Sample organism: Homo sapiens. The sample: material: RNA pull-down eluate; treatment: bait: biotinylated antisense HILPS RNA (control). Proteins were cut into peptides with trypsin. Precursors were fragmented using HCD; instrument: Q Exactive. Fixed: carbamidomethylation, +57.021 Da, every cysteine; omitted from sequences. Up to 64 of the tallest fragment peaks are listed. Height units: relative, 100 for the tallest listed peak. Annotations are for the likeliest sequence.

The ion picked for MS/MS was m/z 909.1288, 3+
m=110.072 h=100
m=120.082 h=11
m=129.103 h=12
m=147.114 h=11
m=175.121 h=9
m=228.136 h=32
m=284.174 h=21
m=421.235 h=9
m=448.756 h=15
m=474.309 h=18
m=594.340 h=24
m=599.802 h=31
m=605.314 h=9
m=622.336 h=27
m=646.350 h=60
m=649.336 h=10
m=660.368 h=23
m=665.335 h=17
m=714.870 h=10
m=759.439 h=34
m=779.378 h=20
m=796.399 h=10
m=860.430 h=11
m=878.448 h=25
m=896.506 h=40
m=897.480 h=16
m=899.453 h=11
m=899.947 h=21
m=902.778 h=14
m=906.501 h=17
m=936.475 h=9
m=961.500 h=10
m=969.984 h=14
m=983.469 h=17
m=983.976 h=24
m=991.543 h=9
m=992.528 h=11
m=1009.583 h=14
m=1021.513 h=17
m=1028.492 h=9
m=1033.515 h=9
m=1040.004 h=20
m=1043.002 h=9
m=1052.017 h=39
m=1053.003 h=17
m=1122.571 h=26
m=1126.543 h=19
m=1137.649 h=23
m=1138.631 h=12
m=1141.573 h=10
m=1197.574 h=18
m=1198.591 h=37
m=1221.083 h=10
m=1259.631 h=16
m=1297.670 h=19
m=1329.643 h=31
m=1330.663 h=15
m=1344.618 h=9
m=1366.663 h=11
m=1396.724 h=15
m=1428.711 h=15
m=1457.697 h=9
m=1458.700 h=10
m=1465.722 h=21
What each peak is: nothing assigned
Best candidate: no reliable match
Neutral mass: 2724.365 Da